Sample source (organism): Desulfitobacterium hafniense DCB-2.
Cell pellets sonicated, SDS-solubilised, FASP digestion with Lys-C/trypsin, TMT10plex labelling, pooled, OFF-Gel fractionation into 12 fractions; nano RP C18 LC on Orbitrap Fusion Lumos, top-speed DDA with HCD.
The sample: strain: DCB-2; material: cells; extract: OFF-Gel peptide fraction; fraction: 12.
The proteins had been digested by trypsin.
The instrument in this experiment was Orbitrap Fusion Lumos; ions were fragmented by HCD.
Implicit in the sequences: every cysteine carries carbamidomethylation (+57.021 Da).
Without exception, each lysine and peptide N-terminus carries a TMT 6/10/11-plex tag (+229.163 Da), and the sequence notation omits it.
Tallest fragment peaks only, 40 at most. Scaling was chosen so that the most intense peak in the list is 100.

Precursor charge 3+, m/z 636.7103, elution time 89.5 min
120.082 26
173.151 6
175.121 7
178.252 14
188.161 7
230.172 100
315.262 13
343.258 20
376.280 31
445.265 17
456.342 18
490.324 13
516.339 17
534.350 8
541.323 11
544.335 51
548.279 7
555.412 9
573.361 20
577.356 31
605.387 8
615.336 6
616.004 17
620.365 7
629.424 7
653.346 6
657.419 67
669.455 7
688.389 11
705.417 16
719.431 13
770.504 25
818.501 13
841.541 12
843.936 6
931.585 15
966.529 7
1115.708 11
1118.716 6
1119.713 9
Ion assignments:
ion	m/z
immonium F	120.082
whole tag	230.172
y1	376.280
b3	445.265
y2	490.324
a4	516.339
b4	544.335
y3	577.356
a5	629.424
b5	657.419
y4-17	688.389
y4	705.417
b6	770.504
b7	841.541
y7	966.529
Sequence: AGSVILATGGFQSNK
Chance of being right: 99%
Lower-ranked matches: none
Chemical formula: C79[13C]8H144N20[15N]2O25
Theoretical neutral mass: 1907.0882 Da
Precursor mass error: +10.9 ppm
Matched intensity: 62%
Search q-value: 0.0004
From protein: Fumarate reductase/succinate dehydrogenase flavoprotein domain protein (Dhaf_0232, B8G0N1)
Location: 216-230
Looks chimeric with: ILVNATGK, charge 2, m/z 637.42; its peaks: b2 456.342, y3 534.350, b3 555.412, y4 605.387, b4 669.455, y5 719.431, y6 818.501, y7 931.585